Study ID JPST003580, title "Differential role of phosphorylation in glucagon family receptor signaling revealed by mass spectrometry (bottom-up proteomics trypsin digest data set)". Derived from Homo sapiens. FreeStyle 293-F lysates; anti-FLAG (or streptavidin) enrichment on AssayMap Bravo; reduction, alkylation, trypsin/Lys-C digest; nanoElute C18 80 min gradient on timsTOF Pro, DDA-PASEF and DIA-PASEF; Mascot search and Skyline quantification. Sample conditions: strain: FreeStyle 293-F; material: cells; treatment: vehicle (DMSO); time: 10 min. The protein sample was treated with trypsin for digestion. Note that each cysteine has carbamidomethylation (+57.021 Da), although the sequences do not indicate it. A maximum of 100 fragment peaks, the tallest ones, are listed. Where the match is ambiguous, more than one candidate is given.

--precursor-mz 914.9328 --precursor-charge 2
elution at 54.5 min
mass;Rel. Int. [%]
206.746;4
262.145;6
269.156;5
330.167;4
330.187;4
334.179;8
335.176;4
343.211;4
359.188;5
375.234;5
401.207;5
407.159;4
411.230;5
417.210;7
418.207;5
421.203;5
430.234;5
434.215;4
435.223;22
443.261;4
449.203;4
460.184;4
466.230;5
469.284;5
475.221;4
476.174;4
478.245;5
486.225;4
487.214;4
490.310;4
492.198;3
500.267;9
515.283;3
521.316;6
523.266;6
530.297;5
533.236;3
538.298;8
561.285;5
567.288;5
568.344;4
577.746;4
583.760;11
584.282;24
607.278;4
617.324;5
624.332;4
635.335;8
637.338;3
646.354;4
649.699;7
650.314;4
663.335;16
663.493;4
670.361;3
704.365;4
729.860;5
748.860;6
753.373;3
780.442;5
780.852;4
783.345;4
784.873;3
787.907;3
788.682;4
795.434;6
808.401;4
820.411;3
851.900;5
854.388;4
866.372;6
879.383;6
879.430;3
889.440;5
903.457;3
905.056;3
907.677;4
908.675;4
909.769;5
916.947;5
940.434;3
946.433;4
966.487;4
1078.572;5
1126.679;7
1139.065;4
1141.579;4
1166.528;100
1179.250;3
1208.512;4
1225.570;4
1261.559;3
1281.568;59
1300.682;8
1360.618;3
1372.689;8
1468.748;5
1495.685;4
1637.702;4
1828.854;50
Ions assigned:
330.167  internal-TLD
334.179  b(3)
375.234  y(3)
417.210  b(4)-H2O
435.223  b(4)
530.297  b(5)-H2O
538.298  y(4)
583.760  y(10)++
635.335  a(6)
650.314  y(5)-NH3
663.335  b(6)
940.434  y(8)
1166.528  y(10)
1281.568  y(11)
1495.685  y(13)
1828.854  precursor
First choice: YGLTLDPEADSEYLSR - highly likely
Modifications: none | Organism: Homo sapiens | Neutral mass: 1827.851 Da | Stretches of unproven order: Y1-L3, P7-E8, A9-E12, L14-R16